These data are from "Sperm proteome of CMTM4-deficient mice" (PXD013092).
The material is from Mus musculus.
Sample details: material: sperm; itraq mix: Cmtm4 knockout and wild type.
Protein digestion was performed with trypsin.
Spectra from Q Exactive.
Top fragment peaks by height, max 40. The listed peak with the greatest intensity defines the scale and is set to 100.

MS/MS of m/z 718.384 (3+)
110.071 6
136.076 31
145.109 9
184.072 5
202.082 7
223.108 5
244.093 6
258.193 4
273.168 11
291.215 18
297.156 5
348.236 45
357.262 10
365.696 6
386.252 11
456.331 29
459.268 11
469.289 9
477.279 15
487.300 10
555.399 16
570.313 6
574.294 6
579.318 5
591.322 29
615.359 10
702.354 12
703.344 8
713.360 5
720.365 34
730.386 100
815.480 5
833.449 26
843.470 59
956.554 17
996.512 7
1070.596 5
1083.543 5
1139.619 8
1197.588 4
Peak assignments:
y1 291.215
y2 348.236
y3 477.279
y4 591.322
y5 720.365
y6 833.449
y7 996.512
y8 1083.543
y9 1197.588
b1 273.168
b2 386.252
b3 487.300
b4 615.359
b5 730.386
b6 843.470
b7 956.554
b8 1070.596
y3-H2O 459.268
y4-NH3 574.294
y5-H2O 702.354
y5-NH3 703.344
b3-H2O 469.289
b5-NH3 713.360
b9-H2O 1139.619
a6 815.480
NS-H2O internal 184.072
NS internal 202.082
QD internal 244.093
immonium Y 136.076
tag ion 145.109
Leading candidate: [+144.1021]-QLTQDLLNSYIENEGK[+144.1021] (near certain)
Mods: an iTRAQ 4-plex tag on the N-terminus and an iTRAQ 4-plex tag on K16 | Share of listed intensity explained: 85% | Bonds covered: 15 of 15 | Taxon: Mus musculus | Residues whose order the peaks leave open: none